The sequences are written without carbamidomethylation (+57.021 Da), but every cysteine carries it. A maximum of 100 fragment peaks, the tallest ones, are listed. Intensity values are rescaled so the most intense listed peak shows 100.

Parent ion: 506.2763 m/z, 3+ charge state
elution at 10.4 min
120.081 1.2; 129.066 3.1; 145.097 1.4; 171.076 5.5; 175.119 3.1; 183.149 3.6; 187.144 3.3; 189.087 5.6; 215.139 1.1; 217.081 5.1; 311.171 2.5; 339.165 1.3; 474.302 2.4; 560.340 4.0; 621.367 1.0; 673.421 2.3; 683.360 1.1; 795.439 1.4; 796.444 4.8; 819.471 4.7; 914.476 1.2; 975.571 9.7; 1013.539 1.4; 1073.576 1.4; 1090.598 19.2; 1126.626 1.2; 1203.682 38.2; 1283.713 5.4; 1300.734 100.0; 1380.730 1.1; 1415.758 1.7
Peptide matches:
#1 TDPLDRPTFSVLR 0.99
Mods: none; Elemental formula: C67H109N19O21; Calculated monoisotopic mass: 1515.8045 Da; Precursor error: +1.7 ppm; Matched intensity: 83%; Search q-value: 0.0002; Measured neutral mass: 1515.807 Da; Residues whose order the peaks leave open: P7-T8, S10-L12
Ion assignments: {"imm. F": 120.081, "y1": 175.119, "a2": 189.087, "b2": 217.081, "y4": 474.302, "y5": 621.367, "y7": 819.471, "y8": 975.571, "y9-NH3": 1073.576, "y9": 1090.598, "y10": 1203.682, "y11-NH3": 1283.713, "y11": 1300.734, "y12": 1415.758}

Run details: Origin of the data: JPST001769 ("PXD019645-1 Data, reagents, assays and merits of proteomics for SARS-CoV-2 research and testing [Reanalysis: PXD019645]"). Enzyme used for proteolysis: trypsin. Spectra from Orbitrap Fusion Lumos.